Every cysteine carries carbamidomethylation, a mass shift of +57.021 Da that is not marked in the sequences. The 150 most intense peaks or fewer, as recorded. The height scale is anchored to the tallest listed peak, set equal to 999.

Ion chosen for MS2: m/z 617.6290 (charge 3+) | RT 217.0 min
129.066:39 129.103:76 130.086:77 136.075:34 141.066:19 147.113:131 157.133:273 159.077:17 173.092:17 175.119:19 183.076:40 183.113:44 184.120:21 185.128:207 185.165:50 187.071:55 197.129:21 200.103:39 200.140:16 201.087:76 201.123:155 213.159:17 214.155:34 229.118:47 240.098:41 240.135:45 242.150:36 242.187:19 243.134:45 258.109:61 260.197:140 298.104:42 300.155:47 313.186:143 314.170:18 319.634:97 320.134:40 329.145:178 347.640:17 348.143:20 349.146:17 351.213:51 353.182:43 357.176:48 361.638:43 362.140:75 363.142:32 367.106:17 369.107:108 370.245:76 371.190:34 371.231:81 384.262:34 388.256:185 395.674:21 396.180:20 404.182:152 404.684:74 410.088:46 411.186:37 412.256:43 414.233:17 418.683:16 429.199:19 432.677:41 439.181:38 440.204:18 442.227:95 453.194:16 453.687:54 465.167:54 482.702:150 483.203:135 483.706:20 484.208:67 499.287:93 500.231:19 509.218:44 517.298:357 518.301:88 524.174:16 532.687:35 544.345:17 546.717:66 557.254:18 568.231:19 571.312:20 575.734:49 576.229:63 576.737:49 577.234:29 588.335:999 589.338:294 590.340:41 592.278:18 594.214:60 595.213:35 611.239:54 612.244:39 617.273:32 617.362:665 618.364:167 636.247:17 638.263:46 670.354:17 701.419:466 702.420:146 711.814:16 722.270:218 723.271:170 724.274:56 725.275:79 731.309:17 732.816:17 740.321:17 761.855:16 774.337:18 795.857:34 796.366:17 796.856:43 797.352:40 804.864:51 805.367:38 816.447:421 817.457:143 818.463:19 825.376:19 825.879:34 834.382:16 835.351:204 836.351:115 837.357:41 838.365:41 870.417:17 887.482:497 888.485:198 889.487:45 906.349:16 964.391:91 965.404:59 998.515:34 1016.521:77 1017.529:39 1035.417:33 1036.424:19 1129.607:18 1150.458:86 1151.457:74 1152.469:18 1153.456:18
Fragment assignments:
y1: 147.113
y2: 260.197
y3: 388.256
y4: 517.298
y5: 588.335
y6: 701.419
y6(2+): 351.213
y7: 816.447
y8: 887.482
y9: 1016.521
y10: 1129.607
b2: 185.128
b3: 313.186
b4: 412.256
b5: 594.214
b6: 722.270
b7: 835.351
b8: 964.391
b10: 1150.458
y1-H2O: 129.103
y1-NH3: 130.086
y2-H2O: 242.187
y3-H2O: 370.245
y3-NH3: 371.231
y4-H2O: 499.287
y5-NH3: 571.312
y9-H2O: 998.515
a2: 157.133
a4: 384.262
internal AD-CO: 159.077
internal EA-CO: 173.092
internal EA-H2O: 183.076
internal AD: 187.071
internal AQ: 200.103
internal EA: 201.087
internal DL-CO: 201.123
internal QL-CO: 214.155
internal DL: 229.118
internal EQ-H2O: 240.098
internal QL: 242.150
internal LE: 243.134
internal EQ: 258.109
internal ADL: 300.155
internal LEA: 314.170
internal AEQ: 329.145
internal QLE-H2O: 353.182
internal QLE: 371.190
internal QVE(+52.91): 410.088
internal LEAD: 429.199
internal QLEA: 442.227
y4 M+1: 518.301
y5 M+1: 589.338
y5 M+2: 590.340
b5 M+1: 595.213
y6 M+1: 702.420
b6 M+1: 723.271
b6 M+2: 724.274
y7 M+1: 817.457
y7 M+2: 818.463
b7 M+1: 836.351
b7 M+2: 837.357
b7 M+3: 838.365
y8 M+1: 888.485
y8 M+2: 889.487
y9 M+1: 1017.529
b10 M+1: 1151.457
b10 M+2: 1152.469
Ranked matches:
* LAQVEQLEADLAEQLK, carrying an iron(III) ion in place of three protons (+52.911 Da) at an undetermined site, probability 90%
Precursor neutral mass: 1849.865 Da

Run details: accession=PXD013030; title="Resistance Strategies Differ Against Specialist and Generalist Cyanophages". Recorded for this sample: organism: Synechococcus; treatment: cyanophage infection. Digestion: trypsin. Acquired on Q Exactive with HCD.